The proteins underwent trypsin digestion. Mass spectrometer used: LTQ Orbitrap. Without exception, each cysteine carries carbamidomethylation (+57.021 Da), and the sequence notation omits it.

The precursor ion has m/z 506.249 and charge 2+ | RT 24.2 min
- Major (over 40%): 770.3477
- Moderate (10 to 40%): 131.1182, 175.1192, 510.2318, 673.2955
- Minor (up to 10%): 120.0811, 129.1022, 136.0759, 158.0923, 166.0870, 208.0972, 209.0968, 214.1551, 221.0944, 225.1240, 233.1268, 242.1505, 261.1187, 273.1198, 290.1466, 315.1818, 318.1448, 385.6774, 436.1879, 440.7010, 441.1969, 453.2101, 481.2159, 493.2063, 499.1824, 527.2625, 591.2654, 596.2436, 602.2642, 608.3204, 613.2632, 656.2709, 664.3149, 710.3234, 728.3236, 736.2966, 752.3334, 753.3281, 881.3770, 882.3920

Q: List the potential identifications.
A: IQPYGYDR [99%]

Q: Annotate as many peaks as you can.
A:
ion	m/z
y1+	175.12
y2+	290.15
y3+	453.21
y4+	510.23
y5+	673.30
y6+	770.35
y6++	385.68
b2+	242.15
y1-NH3+	158.09
y2-NH3+	273.12
y3-NH3+	436.19
y4-NH3+	493.21
y5-NH3+	656.27
y6-H2O+	752.33
y6-NH3+	753.33
y7-NH3+	881.38
y7-H2O++	440.70
y7-NH3++	441.20
b2-NH3+	225.12
a2+	214.16
int YG	221.09
int PYG	318.14
int YGYD	499.18
immonium Y	136.08

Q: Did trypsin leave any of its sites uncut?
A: None present.

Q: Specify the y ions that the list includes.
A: y1, y2, y3, y4, y5 and y6.

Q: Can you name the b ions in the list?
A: b2.